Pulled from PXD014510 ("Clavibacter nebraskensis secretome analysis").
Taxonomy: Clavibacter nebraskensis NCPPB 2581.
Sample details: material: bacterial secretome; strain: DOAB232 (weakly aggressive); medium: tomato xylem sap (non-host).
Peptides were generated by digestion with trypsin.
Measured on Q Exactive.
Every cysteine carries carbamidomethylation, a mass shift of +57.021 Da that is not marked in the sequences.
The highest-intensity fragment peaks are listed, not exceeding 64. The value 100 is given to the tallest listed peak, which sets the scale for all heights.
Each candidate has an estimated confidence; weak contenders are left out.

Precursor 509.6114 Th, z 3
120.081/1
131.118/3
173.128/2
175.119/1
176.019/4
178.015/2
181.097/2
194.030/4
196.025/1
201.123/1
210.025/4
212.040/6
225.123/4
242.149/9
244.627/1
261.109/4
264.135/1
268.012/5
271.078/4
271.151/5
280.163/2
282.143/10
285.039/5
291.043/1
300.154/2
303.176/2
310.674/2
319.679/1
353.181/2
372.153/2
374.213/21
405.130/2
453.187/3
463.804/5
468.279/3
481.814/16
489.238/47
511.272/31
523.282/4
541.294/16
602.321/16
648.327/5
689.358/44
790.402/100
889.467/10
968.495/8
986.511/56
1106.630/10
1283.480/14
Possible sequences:
- LQPTTPVTSLDAAGR (99%)
Chemical formula: C65H111N19O23; Calculated monoisotopic mass: 1525.8100 Da; Matched intensity: 68%; Protein: Extracellular nuclease (CMN_00751, A0AAI9EJP9)
Peak identities:
175.119 y1+
303.176 y3+
374.213 y4+
489.238 y5+
602.321 y6+
689.358 y7+
790.402 y8+
889.467 y9+
986.511 y10+
242.149 b2+
541.294 b5+
225.123 b2-NH3+
523.282 b5-H2O+
173.128 int VT-CO
201.123 int VT
282.143 int PTT-H2O
300.154 int PTT